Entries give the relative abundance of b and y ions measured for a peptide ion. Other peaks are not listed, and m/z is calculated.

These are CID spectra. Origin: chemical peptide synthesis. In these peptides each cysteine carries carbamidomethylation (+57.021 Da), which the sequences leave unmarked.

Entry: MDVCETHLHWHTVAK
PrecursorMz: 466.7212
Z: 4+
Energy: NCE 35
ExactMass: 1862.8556
m/z,intensité %,attribution
247.075,5,b2
371.206,2,y6(2+)
410.556,6,y10(3+)
418.266,1,y4
506.914,16,y12(3+)
539.937,48,y13(3+)
573.257,14,b14(3+)
578.279,100,y14(3+)
615.331,2,y10(2+)
679.852,5,y11(2+)
759.867,15,y12(2+)

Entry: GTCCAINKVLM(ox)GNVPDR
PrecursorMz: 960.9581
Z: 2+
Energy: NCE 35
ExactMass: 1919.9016
m/z,intensité %,attribution
387.199,40,y3
486.267,20,y4
600.310,13,y5
657.331,33,y6
663.259,7,b6
718.328,13,b13(2+)
777.302,7,b7
801.908,13,y14(2+)
804.367,20,y7
873.902,13,b16(2+)
881.923,13,y15(2+)
905.397,20,b8
917.451,100,y8
932.447,27,y16(2+)
1004.465,33,b9
1016.519,33,y9
1117.549,13,b10
1144.614,13,y10
1258.657,40,y11
1264.585,13,b11
1371.741,13,y12
1534.717,33,b14
1746.797,27,b16

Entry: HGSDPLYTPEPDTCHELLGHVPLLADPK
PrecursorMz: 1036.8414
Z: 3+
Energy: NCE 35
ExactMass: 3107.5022
m/z,intensité %,attribution
359.193,1,y3
397.147,18,b4
607.283,3,b6
655.288,1,b12(2+)
701.409,1,y13(2+)
753.451,14,y7
770.347,12,b7
849.953,1,y15(2+)
852.519,5,y8
854.357,6,b15(2+)
871.394,12,b8
900.477,9,y16(2+)
918.878,11,b16(2+)
957.991,2,y17(2+)
968.447,1,b9
975.420,11,b17(2+)
989.578,9,y9
1006.517,11,y18(2+)
1046.599,8,y10
1060.473,4,b19(2+)
1097.490,8,b10
1119.565,17,y20(2+)
1129.003,9,b20(2+)
1159.683,5,y11
1170.089,8,y21(2+)
1178.537,19,b21(2+)
1227.063,3,b22(2+)
1251.620,2,y22(2+)
1272.767,4,y12
1283.605,4,b23(2+)
1308.162,1,y23(2+)
1309.570,5,b12
1340.147,1,b24(2+)
1356.689,35,y24(2+)
1375.666,5,b25(2+)
1401.810,1,y13
1433.179,100,b26(2+)
1570.648,1,b14

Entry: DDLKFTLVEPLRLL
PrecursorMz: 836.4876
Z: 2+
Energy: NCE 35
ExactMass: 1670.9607
m/z,intensité %,attribution
344.145,4,b3
401.287,4,y3
472.240,6,b4
514.371,2,y4
531.279,1,b9(2+)
600.871,12,y10(2+)
611.424,71,y5
619.309,19,b5
636.348,1,b11(2+)
664.919,25,y11(2+)
714.398,18,b12(2+)
720.356,12,b6
721.461,100,y12(2+)
740.466,62,y6
770.940,30,b13(2+)
778.974,23,y13(2+)
839.535,5,y7
932.509,21,b8
952.619,30,y8
1053.667,59,y9
1061.551,21,b9
1200.735,69,y10
1271.688,2,b11
1328.830,3,y11

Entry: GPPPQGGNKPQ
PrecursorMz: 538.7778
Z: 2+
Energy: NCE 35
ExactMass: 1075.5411
m/z,intensité %,attribution
244.129,10,y2
252.134,5,b3
349.187,2,b4
372.224,2,y3
461.741,100,y9(2+)
465.743,2,b10(2+)
477.246,4,b5
486.267,2,y4
510.267,7,y10(2+)
600.310,6,y6
825.421,26,y8
833.426,11,b9
922.474,27,y9

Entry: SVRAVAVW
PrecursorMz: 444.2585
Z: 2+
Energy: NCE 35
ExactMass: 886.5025
m/z,intensité %,attribution
187.108,1,b2
205.097,48,y1
304.166,9,y2
342.214,3,b7(2+)
343.209,1,b3
375.203,5,y3
400.742,1,y7(2+)
513.314,10,b5
584.352,11,b6
683.420,100,b7
701.409,3,y6

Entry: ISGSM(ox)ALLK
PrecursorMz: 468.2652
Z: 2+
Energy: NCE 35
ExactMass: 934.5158
m/z,intensité %,attribution
147.113,3,y1
201.123,31,b2
260.197,7,y2
345.177,2,b4
368.207,3,y7(2+)
373.281,2,y3
411.723,18,y8(2+)
444.318,4,y4
563.249,2,b6
591.353,4,y5
676.333,5,b7
678.385,5,y6
735.407,100,y7
789.417,7,b8
822.439,56,y8

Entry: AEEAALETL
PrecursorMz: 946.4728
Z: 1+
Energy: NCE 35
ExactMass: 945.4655
m/z,intensité %,attribution
330.130,6,b3
401.167,4,b4
472.204,12,b5
475.276,3,y4
546.313,4,y5
585.288,40,b6
617.350,3,y6
714.330,84,b7
746.393,7,y7
815.378,100,b8